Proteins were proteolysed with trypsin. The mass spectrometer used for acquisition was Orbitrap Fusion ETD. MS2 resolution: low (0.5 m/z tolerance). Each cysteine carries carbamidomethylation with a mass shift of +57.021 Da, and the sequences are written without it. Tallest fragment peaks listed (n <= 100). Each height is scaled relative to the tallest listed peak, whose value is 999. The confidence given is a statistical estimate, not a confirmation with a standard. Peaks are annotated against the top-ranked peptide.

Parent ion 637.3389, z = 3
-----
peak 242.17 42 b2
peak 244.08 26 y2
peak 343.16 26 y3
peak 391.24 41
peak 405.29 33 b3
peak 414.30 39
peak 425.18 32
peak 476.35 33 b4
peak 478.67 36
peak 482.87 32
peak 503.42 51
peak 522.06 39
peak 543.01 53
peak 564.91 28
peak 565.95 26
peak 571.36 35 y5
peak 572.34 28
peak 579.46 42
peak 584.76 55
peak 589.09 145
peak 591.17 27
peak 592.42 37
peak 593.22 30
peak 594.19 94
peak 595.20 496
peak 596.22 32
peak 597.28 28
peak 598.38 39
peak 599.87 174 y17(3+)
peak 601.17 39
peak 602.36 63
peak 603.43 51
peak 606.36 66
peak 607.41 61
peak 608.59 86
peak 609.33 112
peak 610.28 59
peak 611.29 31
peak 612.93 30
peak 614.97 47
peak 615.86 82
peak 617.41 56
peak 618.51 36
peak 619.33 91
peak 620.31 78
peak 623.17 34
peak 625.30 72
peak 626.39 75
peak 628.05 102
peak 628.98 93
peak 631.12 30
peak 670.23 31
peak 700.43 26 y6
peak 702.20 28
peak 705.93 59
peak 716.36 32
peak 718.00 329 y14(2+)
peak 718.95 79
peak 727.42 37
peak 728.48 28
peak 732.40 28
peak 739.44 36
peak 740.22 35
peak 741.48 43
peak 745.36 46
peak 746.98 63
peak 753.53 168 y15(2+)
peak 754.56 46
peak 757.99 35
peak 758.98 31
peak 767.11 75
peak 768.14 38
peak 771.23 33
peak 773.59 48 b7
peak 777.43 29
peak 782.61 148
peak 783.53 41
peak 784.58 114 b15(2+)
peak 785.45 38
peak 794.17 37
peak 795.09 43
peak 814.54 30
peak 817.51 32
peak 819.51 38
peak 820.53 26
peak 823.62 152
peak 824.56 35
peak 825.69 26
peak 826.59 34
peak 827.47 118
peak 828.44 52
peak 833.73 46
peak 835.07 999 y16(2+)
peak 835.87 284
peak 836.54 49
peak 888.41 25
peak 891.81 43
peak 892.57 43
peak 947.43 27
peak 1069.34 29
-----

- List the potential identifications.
  IKYAPISGGDHAEIDVPK (confidence 0.99)

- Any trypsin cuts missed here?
  Uncut after K2; total 1.

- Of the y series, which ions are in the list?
  y2, y3, y5, y6, y14, y15, y16 and y17.

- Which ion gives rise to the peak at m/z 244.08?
  The peak at m/z 244.08 comes from y2, that is, the last 2 residues (PK), charge 1+.

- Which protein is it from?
  Tenascin (Tnc, Q80YX1), residues 925 to 942.